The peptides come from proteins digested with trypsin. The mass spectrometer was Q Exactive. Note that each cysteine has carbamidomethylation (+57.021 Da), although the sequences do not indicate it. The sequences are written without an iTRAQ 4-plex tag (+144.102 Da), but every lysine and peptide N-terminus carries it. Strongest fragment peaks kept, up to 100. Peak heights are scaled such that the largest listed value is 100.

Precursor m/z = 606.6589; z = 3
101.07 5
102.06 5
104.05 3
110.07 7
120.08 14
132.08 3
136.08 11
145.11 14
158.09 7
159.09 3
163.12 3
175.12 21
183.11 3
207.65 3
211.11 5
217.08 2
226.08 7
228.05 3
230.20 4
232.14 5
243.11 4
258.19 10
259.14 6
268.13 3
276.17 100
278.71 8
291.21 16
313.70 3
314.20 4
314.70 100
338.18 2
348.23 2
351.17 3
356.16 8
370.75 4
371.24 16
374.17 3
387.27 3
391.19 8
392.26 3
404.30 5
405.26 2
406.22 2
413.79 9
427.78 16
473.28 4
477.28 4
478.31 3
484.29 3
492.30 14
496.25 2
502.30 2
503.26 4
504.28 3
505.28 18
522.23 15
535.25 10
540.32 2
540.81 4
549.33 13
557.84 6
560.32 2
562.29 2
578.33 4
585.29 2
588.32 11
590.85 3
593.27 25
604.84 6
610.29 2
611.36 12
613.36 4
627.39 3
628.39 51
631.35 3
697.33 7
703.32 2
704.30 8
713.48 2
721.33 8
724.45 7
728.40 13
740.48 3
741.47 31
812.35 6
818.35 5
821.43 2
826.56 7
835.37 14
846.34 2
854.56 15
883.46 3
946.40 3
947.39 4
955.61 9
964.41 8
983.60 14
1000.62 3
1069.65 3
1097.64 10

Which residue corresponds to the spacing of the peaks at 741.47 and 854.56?
The gap equals 113.09 and corresponds to leucine or isoleucine (L/I), which has a residue mass of 113.08.

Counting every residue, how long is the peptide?
It contains 14 residues.

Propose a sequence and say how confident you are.
IRVDILENQAMDTR (very high)

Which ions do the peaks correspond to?
276.17 (y2), 314.70 (b4²⁺), 628.39 (b4), 741.47 (b5), 593.27 (y5), 175.12 (y1), 371.24 (b5²⁺), 427.78 (b6²⁺), 522.23 (y4), 854.56 (b6), 492.30 (b7²⁺), 983.60 (b7), 835.37 (y7), 145.11 (intact tag), 549.33 (b8²⁺), 611.36 (b4-NH3), 1097.64 (b8), 258.19 (b1), 955.61 (a7), 964.41 (y8), 704.30 (y6-NH3), 721.33 (y6), 391.19 (y3), 826.56 (a6), 158.09 (y1-NH3), 724.45 (b5-NH3), 604.84 (b9-NH3²⁺), 259.14 (y2-NH3), 818.35 (y7-NH3), 102.06 (Imm-E), 101.07 (Imm-Q), 230.20 (a1), 947.39 (y8-NH3), 243.11 (internal NQ), 540.81 (b8-NH3²⁺), 613.36 (b9²⁺), 1069.65 (a8), 104.05 (Imm-M), 484.29 (internal RVDI), 374.17 (y3-NH3), 207.65 (b2²⁺), 946.40 (y8-H2O), 713.48 (a5), 217.08 (internal DT), 540.32 (b8-H2O²⁺), 703.32 (y6-H2O)